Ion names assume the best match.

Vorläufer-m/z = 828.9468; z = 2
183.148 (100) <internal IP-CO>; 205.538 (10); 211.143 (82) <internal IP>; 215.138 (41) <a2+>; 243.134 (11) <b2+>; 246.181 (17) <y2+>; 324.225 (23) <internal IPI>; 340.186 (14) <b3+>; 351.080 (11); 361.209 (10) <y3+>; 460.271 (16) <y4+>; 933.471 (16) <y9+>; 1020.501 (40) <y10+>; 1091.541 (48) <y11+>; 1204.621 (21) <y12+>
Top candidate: EIPIIASAMDGVVDVK
Estimated probability: 0.99
Competing matches: none
Modified residues: none; Molecular formula: C73H125N17O24S; Monoisotopic mass: 1655.8804 Da; Mass error: -0.8 ppm; Matched intensity: 95%; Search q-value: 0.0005; Observed mass: 1655.879 Da

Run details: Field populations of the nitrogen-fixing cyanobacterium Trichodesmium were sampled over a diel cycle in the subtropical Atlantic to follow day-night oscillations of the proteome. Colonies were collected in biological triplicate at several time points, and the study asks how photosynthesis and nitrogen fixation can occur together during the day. Protein cleavage by trypsin. Instrument | Q Exactive HF.